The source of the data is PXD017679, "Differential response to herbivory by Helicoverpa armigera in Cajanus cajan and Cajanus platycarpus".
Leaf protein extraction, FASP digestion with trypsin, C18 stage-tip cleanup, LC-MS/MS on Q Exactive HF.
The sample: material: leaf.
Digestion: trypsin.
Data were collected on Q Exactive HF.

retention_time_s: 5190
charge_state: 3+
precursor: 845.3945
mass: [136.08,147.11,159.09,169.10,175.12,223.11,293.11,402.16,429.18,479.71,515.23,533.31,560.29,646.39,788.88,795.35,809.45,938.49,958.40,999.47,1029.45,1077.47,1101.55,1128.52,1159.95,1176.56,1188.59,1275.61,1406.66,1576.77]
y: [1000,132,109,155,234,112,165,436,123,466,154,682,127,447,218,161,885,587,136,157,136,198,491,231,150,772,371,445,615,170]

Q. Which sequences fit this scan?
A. {"APMEAGTHYAVMSSYEYLSTGLR": "very strong, 99%"}

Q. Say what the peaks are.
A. 136.08 (imm(Y)) | 169.10 (b2) | 175.12 (y1) | 293.11 (int(YE)) | 429.18 (b4) | 479.71 (b9++) | 515.23 (b10++) | 533.31 (y5) | 646.39 (y6) | 788.88 (y14++) | 795.35 (b8) | 809.45 (y7) | 938.49 (y8) | 958.40 (b9) | 1029.45 (b10) | 1101.55 (y9) | 1128.52 (b11) | 1188.59 (y10) | 1275.61 (y11) | 1406.66 (y12) | 1576.77 (y14)